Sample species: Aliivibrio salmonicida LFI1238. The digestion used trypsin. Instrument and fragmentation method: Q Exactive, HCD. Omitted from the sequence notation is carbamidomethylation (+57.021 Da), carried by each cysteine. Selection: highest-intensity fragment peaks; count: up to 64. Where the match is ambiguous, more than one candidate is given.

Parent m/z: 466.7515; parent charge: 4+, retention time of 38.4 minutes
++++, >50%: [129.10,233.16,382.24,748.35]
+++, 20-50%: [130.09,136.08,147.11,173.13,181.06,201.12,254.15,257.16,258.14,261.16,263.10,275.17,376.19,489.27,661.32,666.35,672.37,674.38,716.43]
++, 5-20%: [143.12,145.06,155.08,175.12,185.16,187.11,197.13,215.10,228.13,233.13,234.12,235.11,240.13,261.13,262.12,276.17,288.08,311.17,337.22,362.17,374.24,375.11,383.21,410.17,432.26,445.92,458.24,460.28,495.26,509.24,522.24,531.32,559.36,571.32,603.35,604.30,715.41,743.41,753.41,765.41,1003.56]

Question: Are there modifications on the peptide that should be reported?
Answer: Modifications to report: none.

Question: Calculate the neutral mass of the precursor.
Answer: It comes to 1862.977 Da, via (m/z − 1.00728) × 4.

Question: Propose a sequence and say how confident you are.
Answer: IFDFVKPGVISGDDVQK
Match confidence: firm, 99%

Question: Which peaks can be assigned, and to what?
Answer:
  147.11 y1
  275.17 y2
  374.24 y3
  489.27 y4
  604.30 y5
  661.32 y6
  748.35 y7
  261.16 b2
  376.19 b3
  1003.56 b9
  129.10 y1-H2O
  130.09 y1-NH3
  257.16 y2-H2O
  258.14 y2-NH3
  233.16 a2
  254.15 internal PGV
  288.08 internal GDD
  362.17 internal DFV
  375.11 internal SGDD
  382.24 internal VKPG
  410.17 internal FDF
  509.24 internal FDFV